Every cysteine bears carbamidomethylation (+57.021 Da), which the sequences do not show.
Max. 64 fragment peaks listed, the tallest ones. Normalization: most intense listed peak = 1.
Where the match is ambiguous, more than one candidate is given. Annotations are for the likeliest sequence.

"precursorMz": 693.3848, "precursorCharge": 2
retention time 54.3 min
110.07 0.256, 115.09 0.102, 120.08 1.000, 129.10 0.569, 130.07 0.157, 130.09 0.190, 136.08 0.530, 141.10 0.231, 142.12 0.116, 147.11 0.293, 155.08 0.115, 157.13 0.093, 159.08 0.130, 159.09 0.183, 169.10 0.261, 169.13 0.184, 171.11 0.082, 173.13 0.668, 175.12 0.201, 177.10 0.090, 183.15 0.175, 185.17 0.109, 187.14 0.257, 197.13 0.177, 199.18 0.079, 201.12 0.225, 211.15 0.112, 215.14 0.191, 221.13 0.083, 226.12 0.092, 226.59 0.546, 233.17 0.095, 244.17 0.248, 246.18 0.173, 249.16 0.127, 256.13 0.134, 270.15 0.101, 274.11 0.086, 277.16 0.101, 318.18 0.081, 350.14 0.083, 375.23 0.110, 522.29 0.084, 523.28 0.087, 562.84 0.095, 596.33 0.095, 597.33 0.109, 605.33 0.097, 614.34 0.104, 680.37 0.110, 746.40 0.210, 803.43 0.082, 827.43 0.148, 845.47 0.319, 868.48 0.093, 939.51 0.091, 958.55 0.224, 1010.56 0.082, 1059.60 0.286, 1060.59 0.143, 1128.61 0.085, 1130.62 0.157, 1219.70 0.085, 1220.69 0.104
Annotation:
y(1)	147.11
y(2)	246.18
y(3)	375.23
y(6)	746.40
y(7)	845.47
y(8)	958.55
y(9)	1059.60
y(10)	1130.62
y(11)++	614.34
b(2)	159.08
b(3)	256.13
y(1)-H2O	129.10
y(1)-NH3	130.09
y(11)-H2O++	605.33
b(6)-H2O	523.28
internal GPA	226.12
internal PAT	270.15
Shortlist:
1) TGPATLVEELEVK (prob. 99%)
Formula: C61H104N14O22; Precursor error: +7.3 ppm; Explained intensity: 28%; Cleavages seen: 9 of 12; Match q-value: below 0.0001; Precursor neutral mass: 1384.755 Da

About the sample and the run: Material from Arabidopsis thaliana was analysed. Sample details: strain: Col-0; genotype: wild type; treatment: 15N metabolic labelling. Digestion protease: trypsin. How were the spectra acquired? On Orbitrap Exploris 240, using HCD.